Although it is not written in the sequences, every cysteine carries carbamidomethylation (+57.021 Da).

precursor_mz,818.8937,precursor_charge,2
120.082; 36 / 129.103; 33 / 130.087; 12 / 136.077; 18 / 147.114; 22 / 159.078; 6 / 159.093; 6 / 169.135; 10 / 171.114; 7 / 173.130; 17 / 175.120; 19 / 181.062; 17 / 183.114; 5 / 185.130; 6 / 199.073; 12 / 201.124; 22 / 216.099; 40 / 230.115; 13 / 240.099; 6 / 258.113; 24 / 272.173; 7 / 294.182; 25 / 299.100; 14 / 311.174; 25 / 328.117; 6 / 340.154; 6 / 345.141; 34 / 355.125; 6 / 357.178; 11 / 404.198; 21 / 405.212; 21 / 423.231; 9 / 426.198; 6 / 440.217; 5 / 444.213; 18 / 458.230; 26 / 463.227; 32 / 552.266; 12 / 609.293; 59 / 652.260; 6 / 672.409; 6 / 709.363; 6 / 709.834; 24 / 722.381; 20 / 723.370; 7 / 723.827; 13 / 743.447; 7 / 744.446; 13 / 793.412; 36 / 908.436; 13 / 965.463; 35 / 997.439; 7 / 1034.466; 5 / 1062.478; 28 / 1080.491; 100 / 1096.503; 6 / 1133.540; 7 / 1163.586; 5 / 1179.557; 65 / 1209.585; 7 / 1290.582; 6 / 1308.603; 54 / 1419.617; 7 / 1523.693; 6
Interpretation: ISQEVS[Formyl]GDALGEEFK
Match confidence: 45%
Close rivals: LSQEVS[Formyl]GDALGEEFK (45%)
Observed mass: 1635.773 Da
Annotation (top candidate): 147.114 [y1+ +K]; 294.182 [y2+ +F]; 423.231 [y3+ +E]; 552.266 [y4+ +E]; 609.293 [y5+ +G]; 722.381 [y6+ +L]; 793.412 [y7+ +A]; 908.436 [y8+ +D]; 965.463 [y9+ +G]; 1080.491 [y10+ +S[Formyl]]; 1179.557 [y11+ +V]; 1308.603 [y12+ +E]; 1523.693 [y14+ +SQ]; 201.124 [b2+ +IS]; 458.230 [b4+ +QE]; 129.103 [y1-H2O+]; 130.087 [y1-NH3+]; 405.212 [y3-H2O+]; 1062.478 [y10-H2O+]; 1290.582 [y12-H2O+]; 1419.617 [y13-NH3+]; 709.834 [y13-H2O++]; 183.114 [b2-H2O+]; 311.174 [b3-H2O+]; 440.217 [b4-H2O+]; 173.130 [a2+]; 171.114 [int. LG]; 185.130 [int. AL]; 216.099 [int. SQ]; 345.141 [int. SQE]; 357.178 [int. QEV]; 444.213 [int. SQEV]; 120.082 [imm F]

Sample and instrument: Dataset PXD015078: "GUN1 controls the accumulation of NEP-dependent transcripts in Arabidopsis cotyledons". The origin of the sample is Arabidopsis thaliana. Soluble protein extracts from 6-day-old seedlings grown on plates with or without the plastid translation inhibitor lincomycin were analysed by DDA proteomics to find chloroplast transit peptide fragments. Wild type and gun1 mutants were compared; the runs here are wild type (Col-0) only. Sample conditions: strain: Col-0; genotype: wild type; material: seedlings (cotyledons); treatment: lincomycin; time: 6 days after sowing; extract: soluble protein fraction. Digest: trypsin. Measured on Q Exactive.